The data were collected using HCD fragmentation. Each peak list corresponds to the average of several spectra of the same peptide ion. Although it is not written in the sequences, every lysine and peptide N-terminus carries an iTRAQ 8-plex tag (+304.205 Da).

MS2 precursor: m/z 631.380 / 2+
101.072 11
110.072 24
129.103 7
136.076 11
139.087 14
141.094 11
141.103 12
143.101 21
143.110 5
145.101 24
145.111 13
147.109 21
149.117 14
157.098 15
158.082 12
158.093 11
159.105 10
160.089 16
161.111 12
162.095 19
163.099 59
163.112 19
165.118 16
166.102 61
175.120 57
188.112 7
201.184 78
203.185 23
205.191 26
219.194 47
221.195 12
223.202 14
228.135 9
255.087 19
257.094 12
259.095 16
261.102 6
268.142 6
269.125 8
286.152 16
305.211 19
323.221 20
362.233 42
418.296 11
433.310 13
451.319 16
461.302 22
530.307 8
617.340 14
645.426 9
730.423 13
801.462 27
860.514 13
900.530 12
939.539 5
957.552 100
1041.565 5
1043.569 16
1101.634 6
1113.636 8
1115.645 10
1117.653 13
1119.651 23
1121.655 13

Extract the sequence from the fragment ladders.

Precursor m/z 631.380, charge 2+, neutral mass 1260.745 Da.

Series: y; read from: C-terminus; start: water plus a proton (19.018):
y1 175.120: +156.102 = R
y? 530.307: +355.187 = residues left unassigned
y? 617.340: +87.033 = S
y? 730.423: +113.083 = L/I
y? 801.462: +71.039 = A
y? 900.530: +99.068 = V
Final y -> MH+: 361.22 = G with the terminal +304.21

b series, N-terminal residue first, counted from a proton (1.007):
b1 362.233: +361.226 = G with the terminal +304.21
b2 461.302: +99.069 = V
b4 645.426: +184.124 = possibly A + L/I
b? 860.514: +215.088 = possibly N + T, or Q + S
Whole peptide (MH+, less water) minus the last b ion: 383.23 = residues left unassigned

Across the two ladders, b 860.514 to the complement of y 530.307: 128.06 = possibly Q, or A + G
Across the two ladders, b 860.514 to the complement of y 175.120: 227.13 = possibly A + R, or L/I + N, or Q + V

Reading, N- to C-terminus: GVALS{128.06}{227.13}R (unresolved stretches are given as masses). Mass does not tell L from I, so L stands for either.

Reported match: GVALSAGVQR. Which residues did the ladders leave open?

128.06 = AG (calculated 128.059)
227.13 = VQ (calculated 227.127)
Calculated mass 1260.746 Da; observed 1260.745 Da.

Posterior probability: 99%
Marked peaks:
  175.120 y1
  530.307 y5
  617.340 y6
  730.423 y7
  801.462 y8
  900.530 y9
  362.233 b1
  461.302 b2
  645.426 b4
  860.514 b7
  158.093 y1-NH3
  286.152 y2-NH3
  433.310 a2
  228.135 internal AGV
  101.072 imm(Q)
  305.211 intact tag